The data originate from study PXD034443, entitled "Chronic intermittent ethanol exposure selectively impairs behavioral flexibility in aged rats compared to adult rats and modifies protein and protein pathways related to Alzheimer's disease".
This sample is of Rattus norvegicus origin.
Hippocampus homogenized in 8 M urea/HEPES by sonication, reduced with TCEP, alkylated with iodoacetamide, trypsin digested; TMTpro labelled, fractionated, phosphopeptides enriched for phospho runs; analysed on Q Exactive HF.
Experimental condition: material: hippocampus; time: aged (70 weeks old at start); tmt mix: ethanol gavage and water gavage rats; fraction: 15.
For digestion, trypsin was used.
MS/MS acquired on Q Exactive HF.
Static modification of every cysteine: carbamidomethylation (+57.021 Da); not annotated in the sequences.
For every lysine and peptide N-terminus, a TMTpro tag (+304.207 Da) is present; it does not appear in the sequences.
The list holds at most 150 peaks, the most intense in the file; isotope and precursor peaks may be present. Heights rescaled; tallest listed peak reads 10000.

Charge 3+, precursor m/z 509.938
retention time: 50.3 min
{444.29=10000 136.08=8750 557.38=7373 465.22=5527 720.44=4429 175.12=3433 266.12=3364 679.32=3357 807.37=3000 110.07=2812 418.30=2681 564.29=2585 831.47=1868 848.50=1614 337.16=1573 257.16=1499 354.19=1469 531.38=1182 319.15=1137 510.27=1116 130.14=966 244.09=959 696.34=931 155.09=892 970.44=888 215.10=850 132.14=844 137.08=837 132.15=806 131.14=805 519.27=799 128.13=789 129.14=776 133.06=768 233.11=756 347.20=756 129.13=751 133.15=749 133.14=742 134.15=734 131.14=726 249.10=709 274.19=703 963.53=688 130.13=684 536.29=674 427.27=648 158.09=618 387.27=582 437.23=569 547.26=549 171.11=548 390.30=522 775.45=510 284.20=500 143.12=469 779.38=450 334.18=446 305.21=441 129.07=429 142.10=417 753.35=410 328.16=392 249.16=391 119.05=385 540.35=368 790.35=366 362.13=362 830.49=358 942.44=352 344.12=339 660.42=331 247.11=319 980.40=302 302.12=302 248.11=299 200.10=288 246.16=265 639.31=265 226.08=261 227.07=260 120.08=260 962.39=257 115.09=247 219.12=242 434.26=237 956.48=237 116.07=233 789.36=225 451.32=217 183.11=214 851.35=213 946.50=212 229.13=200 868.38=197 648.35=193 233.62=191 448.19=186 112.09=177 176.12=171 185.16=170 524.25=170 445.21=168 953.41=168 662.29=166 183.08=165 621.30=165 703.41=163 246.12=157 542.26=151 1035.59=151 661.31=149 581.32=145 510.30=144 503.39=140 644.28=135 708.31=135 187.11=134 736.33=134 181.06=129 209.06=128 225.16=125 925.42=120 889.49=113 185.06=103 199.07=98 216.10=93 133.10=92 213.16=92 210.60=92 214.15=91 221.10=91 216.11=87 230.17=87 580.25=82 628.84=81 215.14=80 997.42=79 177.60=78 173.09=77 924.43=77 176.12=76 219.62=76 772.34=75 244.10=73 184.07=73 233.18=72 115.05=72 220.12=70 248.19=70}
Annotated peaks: immonium Y (136.08), y1 (175.12), b1 (418.30), b2 (531.38), reporter (130.14), reporter (132.14), immonium Y isotope (137.08), reporter (132.15), reporter (131.14), reporter (128.13), reporter (129.14), y3 (347.20), reporter (129.13), reporter (133.15), reporter (133.14), reporter (134.15), reporter (131.14), reporter (130.13), y1-NH3 (158.09), a1 (390.30), b4 (775.45), tag ion (305.21), y6 (753.35), b3 (660.42), y8-NH3 (980.40), y2 (246.16), y5 (639.31), y7-NH3 (851.35), y2-NH3 (229.13), y7 (868.38), immonium R-NH3 (112.09), y1 isotope (176.12), y5-H2O (621.30), a2 (503.39), y6-NH3 (736.33), b5 (889.49), y8 (997.42)
Call: LIEDNEYTAR (good, 90%); IIEDNEYTAR (speculative, 5%)
Mass alone cannot separate the I and L versions.
Molecular formula: C60[13C]7H107N15[15N]2O23
Backbone bonds with an ion: 8 of 9
Observed mass: 1526.792 Da
Order not fixed by the main ion series: E6-Y7